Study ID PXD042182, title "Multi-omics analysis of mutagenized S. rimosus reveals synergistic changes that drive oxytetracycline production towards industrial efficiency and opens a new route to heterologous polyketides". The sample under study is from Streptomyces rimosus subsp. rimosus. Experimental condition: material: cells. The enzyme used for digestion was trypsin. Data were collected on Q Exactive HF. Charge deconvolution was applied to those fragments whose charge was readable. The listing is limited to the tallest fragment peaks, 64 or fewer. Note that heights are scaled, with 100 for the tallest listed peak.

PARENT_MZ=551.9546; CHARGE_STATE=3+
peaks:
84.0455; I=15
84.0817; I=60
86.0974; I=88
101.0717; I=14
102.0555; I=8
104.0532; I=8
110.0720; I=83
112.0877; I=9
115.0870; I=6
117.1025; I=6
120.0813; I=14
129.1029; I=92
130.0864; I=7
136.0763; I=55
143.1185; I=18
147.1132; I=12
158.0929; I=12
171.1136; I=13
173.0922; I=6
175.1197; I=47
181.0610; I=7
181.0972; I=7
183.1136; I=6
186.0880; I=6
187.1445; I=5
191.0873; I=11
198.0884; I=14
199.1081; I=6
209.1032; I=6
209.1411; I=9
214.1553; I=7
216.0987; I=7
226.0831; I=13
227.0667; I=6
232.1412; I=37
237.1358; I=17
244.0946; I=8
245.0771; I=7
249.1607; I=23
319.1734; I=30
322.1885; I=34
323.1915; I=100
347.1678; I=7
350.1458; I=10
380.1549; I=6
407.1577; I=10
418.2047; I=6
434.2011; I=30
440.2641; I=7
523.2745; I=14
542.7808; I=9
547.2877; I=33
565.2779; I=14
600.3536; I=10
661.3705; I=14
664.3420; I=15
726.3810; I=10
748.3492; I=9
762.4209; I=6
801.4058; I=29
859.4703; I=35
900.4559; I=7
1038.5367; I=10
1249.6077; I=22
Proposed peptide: YIKPDHVHVFAN(deam)GR [99%]
Share of listed intensity explained: 43%
Bond coverage: 8 of 13
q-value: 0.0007
Source protein: ABC transporter domain-containing protein (SRIMR7_31535, A0ABY3Z8R0)
Order taken from the database: Y1-K3, P4-V7
Fragment assignments:
mz,ion
84.0817,Imm-K-NH3
86.0974,Imm-L/I
110.0720,Imm-H
112.0877,Imm-R-NH3
120.0813,Imm-F
136.0763,Imm-Y
158.0929,y1-NH3
175.1197,y1
232.1412,y2
244.0946,internal AN(deam)G
249.1607,a2
347.1678,y3
350.1458,internal PDH
418.2047,y4
565.2779,y5
664.3420,y6
801.4058,y7
1249.6077,y11